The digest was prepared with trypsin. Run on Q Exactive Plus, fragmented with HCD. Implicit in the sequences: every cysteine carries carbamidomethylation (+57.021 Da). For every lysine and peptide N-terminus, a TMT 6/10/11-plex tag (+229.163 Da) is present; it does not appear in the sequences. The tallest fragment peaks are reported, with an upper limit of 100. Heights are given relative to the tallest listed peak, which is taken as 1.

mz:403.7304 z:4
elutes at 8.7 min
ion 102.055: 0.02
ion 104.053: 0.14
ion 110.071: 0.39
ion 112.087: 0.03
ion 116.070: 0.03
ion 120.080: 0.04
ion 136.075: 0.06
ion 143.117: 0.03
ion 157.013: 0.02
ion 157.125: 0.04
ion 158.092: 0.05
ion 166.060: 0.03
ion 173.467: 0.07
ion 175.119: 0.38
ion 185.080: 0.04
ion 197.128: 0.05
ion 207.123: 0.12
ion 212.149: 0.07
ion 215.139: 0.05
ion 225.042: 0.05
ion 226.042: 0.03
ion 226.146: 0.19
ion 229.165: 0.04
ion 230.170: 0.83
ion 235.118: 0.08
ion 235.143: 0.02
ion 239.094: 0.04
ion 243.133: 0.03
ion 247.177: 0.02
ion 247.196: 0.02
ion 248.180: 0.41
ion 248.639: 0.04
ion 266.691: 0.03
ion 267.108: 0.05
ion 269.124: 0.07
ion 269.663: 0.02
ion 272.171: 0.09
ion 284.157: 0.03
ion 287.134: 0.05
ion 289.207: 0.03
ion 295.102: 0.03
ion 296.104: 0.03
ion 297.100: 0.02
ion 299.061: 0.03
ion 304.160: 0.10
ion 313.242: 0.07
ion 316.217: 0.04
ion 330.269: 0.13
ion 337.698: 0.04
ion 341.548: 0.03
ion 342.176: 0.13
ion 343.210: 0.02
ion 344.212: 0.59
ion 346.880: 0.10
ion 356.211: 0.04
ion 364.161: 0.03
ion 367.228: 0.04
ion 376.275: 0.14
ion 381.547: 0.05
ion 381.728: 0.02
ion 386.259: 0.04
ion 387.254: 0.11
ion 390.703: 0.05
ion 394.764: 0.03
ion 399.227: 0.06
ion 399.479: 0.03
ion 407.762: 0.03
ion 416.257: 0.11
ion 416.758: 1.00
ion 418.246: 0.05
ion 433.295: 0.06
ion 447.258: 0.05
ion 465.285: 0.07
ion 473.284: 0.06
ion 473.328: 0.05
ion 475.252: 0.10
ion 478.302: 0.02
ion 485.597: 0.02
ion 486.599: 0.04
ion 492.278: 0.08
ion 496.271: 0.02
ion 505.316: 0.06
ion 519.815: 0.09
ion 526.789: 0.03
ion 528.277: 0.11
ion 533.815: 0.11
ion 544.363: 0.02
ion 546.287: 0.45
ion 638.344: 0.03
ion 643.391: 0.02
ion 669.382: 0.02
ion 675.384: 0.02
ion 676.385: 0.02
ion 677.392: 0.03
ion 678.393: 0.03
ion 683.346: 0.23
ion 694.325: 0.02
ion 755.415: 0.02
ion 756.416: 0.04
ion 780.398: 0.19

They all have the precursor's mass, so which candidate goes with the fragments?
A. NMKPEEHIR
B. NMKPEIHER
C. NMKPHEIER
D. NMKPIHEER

NMKPHEIER, labeled C.

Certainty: very high, 99%
Matched peaks: b3²⁺ (416.758), cleaved tag (230.170), b1 (344.212), y4 (546.287), imm H (110.071), y1 (175.119), y5 (683.346), y6 (780.398), imm M (104.053), y5²⁺ (342.176), PH-CO internal (207.123), y4-H2O (528.277), b5²⁺ (533.815), b2 (475.252), y2 (304.160), PH internal (235.118), b4²⁺ (465.285), b6³⁺ (399.227), EI-CO internal (215.139), y1-NH3 (158.092), y2-NH3 (287.134), a2 (447.258), y6²⁺ (390.703), HE internal (267.108), b5³⁺ (356.211), a1 (316.217), imm R-NH3 (112.087), PHE internal (364.161), EI internal (243.133), imm E (102.055)